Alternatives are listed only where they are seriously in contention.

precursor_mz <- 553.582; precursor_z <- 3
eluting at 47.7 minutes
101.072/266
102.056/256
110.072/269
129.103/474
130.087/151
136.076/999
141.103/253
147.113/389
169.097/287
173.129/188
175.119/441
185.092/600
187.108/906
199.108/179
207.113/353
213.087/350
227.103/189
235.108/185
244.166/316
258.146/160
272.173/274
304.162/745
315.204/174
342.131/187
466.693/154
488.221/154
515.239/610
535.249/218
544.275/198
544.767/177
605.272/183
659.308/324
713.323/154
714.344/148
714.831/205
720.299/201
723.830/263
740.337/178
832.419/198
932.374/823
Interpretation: DPEAKK[Carboxymethyl]PDDWDER - low; else DPEAK[Carboxymethyl]KPDDWDER - very low
Measured neutral mass: 1657.724 Da
Assignments, assuming the first: y1 at 175.119 | y2 at 304.162 | y4 at 605.272 | y5 at 720.299 | y7 at 932.374 | y7^2+ at 466.693 | y10^2+ at 659.308 | y11^2+ at 723.830 | y12^3+ at 515.239 | b2 at 213.087 | b3 at 342.131 | y11-H2O^2+ at 714.831 | a2 at 185.092 | imm E at 102.056

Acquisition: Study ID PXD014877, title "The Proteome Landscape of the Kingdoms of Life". Sample conditions: organism: Gallus gallus; fraction: high-pH fraction 7. Proteolysis was carried out with trypsin. Peptides were fragmented with HCD and the spectra were recorded on Q Exactive.